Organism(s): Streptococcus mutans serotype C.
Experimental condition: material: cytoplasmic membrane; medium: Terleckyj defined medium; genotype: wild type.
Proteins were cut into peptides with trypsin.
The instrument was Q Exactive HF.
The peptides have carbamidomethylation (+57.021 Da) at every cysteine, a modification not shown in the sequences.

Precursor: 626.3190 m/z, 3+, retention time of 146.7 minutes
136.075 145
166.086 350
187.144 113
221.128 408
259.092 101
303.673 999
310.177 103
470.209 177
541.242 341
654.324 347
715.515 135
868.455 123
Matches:
1) TFLEEEFLTLLACYK - 0.90
PTMs: only the fixed ones | Formula: C88H133N17O26S | Theoretical neutral mass: 1875.9328 Da | Matched intensity: 52% | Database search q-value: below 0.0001 | Species: Streptococcus mutans | Residues the ladder does not order: T1-L8, T9-L10, Y14-K15
Marked peaks:
mz,ion
136.08,imm Y
221.13,a2+
259.09,internal EE
310.18,y2+
470.21,y3+
541.24,y4+
654.32,y5+
868.46,y7+